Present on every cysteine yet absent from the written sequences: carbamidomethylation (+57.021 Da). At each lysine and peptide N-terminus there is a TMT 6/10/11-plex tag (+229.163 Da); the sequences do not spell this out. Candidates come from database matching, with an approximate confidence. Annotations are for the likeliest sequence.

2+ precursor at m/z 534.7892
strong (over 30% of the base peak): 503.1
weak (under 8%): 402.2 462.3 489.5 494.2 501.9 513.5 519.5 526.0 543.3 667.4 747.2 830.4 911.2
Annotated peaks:
| m/z | ion |
|---|---|
| 543.3 | b3 +ALE |
Interpretation: ALEGM(ox)FR (very likely, 90%)
PTMs: oxidation on M5
Chemical formula: C44[13C]4H78N11[15N]O13S
Theoretical neutral mass: 1067.5637 Da
Mass error: +0.2 ppm
Share of listed intensity explained: 2%
Bond coverage: 1 of 6
Taxon: Homo sapiens
Observed mass: 1067.564 Da
Residues the ladder does not order: A1-E3, G4-R7

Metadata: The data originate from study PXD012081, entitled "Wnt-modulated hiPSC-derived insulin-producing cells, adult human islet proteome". The sample material stems from Homo sapiens. Sample conditions: run type: fraction series; material: hiPSC-derived pancreatic endocrine cells and adult pancreatic islets (mixed in TMT pool); extract: basic pH reversed-phase peptide fraction. The protease used was trypsin. Instrument = Orbitrap Fusion; fragmentation = CID. The fragment scans are low resolution (about ±0.5 m/z).